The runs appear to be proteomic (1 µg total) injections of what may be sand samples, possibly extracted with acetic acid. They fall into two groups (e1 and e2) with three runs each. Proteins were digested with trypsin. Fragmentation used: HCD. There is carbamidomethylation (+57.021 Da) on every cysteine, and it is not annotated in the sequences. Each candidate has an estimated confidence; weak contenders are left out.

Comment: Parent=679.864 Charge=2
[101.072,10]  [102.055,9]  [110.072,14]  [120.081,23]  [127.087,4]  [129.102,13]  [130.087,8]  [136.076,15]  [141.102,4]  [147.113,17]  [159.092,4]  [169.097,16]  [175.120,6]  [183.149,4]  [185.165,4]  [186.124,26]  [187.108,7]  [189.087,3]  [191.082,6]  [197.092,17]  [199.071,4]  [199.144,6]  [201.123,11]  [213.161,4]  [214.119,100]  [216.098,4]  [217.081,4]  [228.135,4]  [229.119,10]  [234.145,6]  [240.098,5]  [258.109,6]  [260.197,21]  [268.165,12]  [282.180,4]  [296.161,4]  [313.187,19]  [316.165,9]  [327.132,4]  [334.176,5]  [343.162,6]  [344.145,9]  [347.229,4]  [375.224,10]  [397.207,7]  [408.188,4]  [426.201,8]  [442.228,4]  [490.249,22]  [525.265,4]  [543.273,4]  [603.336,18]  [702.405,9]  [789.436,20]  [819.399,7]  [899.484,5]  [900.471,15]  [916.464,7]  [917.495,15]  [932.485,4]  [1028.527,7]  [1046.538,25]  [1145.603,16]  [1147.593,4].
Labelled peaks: 147.113 -> y1, 260.197 -> y2, 375.224 -> y3, 490.249 -> y4, 603.336 -> y5, 702.405 -> y6, 789.436 -> y7, 917.495 -> y8, 1046.538 -> y9, 1145.603 -> y10, 214.119 -> b2, 313.187 -> b3, 442.228 -> b4, 129.102 -> y1-H2O, 130.087 -> y1-NH3, 899.484 -> y8-H2O, 900.471 -> y8-NH3, 1028.527 -> y9-H2O, 197.092 -> b2-NH3, 296.161 -> b3-NH3, 186.124 -> a2, 169.097 -> int SV-H2O, 185.165 -> int VI-CO, 187.108 -> int SV, 201.123 -> int VE-CO, 213.161 -> int VI, 216.098 -> int QS, 229.119 -> int VE, 240.098 -> int EQ-H2O, 258.109 -> int EQ, 343.162 -> int NVE, 344.145 -> int IDD, 101.072 -> Imm-Q, 102.055 -> Imm-E
Likeliest peptide: VNVEQSVIDDLK
Probability: 0.99
Lower-ranked matches: none
Mods: none | Molecular formula: C58H99N15O22 | Matched intensity: 72% | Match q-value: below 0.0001 | Observed mass: 1357.713 Da